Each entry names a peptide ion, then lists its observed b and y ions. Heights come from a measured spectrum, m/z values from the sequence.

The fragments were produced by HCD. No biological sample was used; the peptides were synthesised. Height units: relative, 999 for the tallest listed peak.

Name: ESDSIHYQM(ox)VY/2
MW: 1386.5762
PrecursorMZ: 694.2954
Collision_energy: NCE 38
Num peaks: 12
182.081 999 y1
217.082 131 b2
281.150 224 y2
332.109 68 b3
419.141 60 b4
428.185 68 y3
480.707 57 b8^2
532.225 76 b5
669.284 677 b6
832.347 688 b7
960.406 740 b8
1107.441 221 b9

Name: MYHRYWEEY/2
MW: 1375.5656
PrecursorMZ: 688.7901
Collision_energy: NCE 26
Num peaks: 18
182.081 280 y1
295.111 69 b2
311.124 68 y2
432.170 168 b3
440.166 49 y3
469.211 118 b6^2
533.732 498 b7^2
541.738 538 y7^2
588.271 145 b4
598.253 999 b8^2
623.270 214 y8^2
751.334 149 b5
937.414 314 b6
945.410 236 y6
1066.456 376 b7
1082.469 496 y7
1195.499 243 b8
1245.532 137 y8

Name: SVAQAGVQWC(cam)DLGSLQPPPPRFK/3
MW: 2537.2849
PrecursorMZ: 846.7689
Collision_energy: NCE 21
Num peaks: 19
187.108 500 b2
258.145 249 b3
386.203 243 b4
419.750 495 y7^2
457.241 265 b5
514.262 51 b6
612.348 42 y11^2
613.330 84 b7
644.388 57 y5
726.404 52 y13^2
806.419 136 y14^2
838.493 347 y7
899.459 262 y15^2
963.488 351 y16^2
1013.022 167 y17^2
1041.533 999 y18^2
1077.052 856 y19^2
1141.081 210 y20^2
1176.599 544 y21^2

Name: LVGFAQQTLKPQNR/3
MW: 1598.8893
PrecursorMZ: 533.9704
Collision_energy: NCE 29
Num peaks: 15
175.119 26 y1
213.160 122 b2
270.181 25 b3
492.783 10 y8^2
514.273 128 y4
556.812 34 y9^2
592.331 128 y10^2
642.368 37 y5
665.865 60 y11^2
694.376 999 y12^2
743.910 129 y13^2
744.404 87 b7
755.452 20 y6
856.500 18 y7
984.559 14 y8

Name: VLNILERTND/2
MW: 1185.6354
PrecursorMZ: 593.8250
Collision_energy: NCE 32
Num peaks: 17
134.045 8 y1
213.160 322 b2
248.088 18 y2
327.203 433 b3
349.135 15 y3
430.727 5 y7^2
440.287 62 b4
505.237 135 y4
553.371 7 b5
634.279 407 y5
682.413 5 b6
747.363 999 y6
838.515 23 b7
860.447 359 y7
939.562 12 b8
974.490 948 y8
1087.574 92 y9